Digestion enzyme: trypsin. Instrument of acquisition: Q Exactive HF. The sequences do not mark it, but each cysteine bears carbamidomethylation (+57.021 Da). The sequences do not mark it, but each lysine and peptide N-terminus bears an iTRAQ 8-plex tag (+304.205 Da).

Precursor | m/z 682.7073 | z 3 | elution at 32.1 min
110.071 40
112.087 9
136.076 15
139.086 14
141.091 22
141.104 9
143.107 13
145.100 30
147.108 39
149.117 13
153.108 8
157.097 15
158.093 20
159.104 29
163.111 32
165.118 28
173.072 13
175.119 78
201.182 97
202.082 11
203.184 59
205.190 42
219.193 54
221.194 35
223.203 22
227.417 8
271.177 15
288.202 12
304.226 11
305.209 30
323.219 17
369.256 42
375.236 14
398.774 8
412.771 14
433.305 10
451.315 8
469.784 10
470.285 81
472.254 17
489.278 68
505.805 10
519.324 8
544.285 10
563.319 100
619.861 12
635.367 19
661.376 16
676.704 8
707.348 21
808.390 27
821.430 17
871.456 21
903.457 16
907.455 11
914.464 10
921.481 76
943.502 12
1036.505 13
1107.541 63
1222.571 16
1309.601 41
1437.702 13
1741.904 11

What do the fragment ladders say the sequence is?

The 3+ precursor ion, m/z 682.7073, has neutral mass 2045.100 Da.

Beginning at water plus a proton (19.018), read the y ions from the C-terminus:
y1 175.119: +156.101 = R
y2 288.202: +113.083 = L/I
y3 375.236: +87.034 = S
y4 489.278: +114.042 = N
y? 707.348: +218.070 = a gap, perhaps A + M(+15.99), or M + S
y? 808.390: +101.042 = T
y? 921.481: +113.091 = L/I
y? 1036.505: +115.024 = D
y? 1107.541: +71.036 = A
y? 1222.571: +115.030 = D
y? 1309.601: +87.030 = S
From: last y ion; to: whole peptide (MH+); difference: 736.51 = K(+304.21) with the terminal +304.21

Together the steps give KSDADLT<gap 218.070>NSLR, with each open stretch written as its mass. Read L as L or I.

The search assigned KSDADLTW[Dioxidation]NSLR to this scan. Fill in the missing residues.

The gap of 218.070 is W[Dioxidation], calculated 218.069.
Total: 2045.100 Da calculated, 2045.100 Da from the precursor.

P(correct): 0.90
Annotated peaks: y1 at 175.12; y2 at 288.20; y3 at 375.24; y4 at 489.28; y5 at 707.35; y6 at 808.39; y7 at 921.48; y8 at 1036.51; y9 at 1107.54; y10 at 1222.57; y11 at 1309.60; b1 2+ at 369.26; b2 2+ at 412.77; b3 2+ at 470.29; b4 2+ at 505.81; b5 2+ at 563.32; b6 2+ at 619.86; y1-NH3 at 158.09; y2-NH3 at 271.18; y4-NH3 at 472.25; y7-H2O at 903.46; b7-H2O 2+ at 661.38; b10-NH3 at 1741.90; b10-NH3 2+ at 871.46; p-H2O 3+ at 676.70; int NS at 202.08; R-NH3 immonium at 112.09; tag ion at 305.21